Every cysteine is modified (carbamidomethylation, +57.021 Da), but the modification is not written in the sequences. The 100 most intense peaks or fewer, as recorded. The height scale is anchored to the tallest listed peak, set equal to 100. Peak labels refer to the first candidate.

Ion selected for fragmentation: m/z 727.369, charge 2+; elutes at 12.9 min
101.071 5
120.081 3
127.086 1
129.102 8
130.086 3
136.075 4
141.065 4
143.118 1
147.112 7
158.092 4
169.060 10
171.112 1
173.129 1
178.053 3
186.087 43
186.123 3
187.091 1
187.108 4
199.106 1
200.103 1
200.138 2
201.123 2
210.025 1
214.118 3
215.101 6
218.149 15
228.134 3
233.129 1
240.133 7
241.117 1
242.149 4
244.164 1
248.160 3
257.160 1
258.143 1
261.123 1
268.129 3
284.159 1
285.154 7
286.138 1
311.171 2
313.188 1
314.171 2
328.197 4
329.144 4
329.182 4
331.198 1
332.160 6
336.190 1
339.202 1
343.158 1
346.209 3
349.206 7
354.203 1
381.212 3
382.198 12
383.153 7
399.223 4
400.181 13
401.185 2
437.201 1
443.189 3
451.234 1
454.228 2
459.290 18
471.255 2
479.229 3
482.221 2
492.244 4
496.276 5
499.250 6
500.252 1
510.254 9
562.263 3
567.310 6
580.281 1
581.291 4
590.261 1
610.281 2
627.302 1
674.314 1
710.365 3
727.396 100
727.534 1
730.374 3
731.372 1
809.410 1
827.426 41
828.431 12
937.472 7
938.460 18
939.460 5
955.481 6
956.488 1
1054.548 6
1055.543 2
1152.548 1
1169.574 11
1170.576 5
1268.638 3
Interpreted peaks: y1 147.112 | y2 248.160 | y3 349.206 | y4 496.276 | y5 567.310 | y6 730.374 | y7 827.426 | y8 955.481 | y9 1054.548 | y10 1169.574 | y11 1268.638 | b2 186.087 | b3 285.154 | b4 400.181 | b5 499.250 | b6 627.302 | y1-H2O 129.102 | y1-NH3 130.086 | y3-H2O 331.198 | y7-H2O 809.410 | y8-H2O 937.472 | y8-NH3 938.460 | y10-NH3 1152.548 | b2-NH3 169.060 | b3-NH3 268.129 | b4-NH3 383.153 | b5-NH3 482.221 | b6-NH3 610.281 | a2 158.092 | a3 257.160 | a5 471.255 | int NV-CO 186.123 | int VD-CO 187.108 | int VQ-CO 200.138 | int NV 214.118 | int VD 215.101 | int VQ 228.134 | int PY-CO 233.129 | int PY 261.123 | int VDV 314.171 | int NVD 329.144 | int PYA 332.160 | int DVQ 343.158 | int PYAF 479.229 | immonium Q 101.071 | immonium F 120.081 | immonium Y 136.075 | b2 iso1 187.091 | b4 iso1 401.185 | b5 iso1 500.252 | y6 iso1 731.372 | y7 iso1 828.431 | y8-NH3 iso1 939.460 | y8 iso1 956.488 | y9 iso1 1055.543 | y10 iso1 1170.576
Leading candidate: ANVDVQPYAFTTK
Confidence: high, 99%
Formula: C66H100N16O21 | Monoisotopic mass: 1452.7249 Da | Matched intensity: 57% | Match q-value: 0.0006 | Protein match: Probable nucleolar GTP-binding protein 1 (nog1, Q54N72) | Order taken from the database: A1-N2

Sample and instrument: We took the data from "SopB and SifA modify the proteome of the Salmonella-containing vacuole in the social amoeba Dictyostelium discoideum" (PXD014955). The study covers Dictyostelium discoideum and Salmonella enterica subsp. enterica serovar Typhimurium str. 14028S. Sample details: fraction: gel slice 4. Cleaved with trypsin. Fragmentation: HCD; instrument: Q Exactive.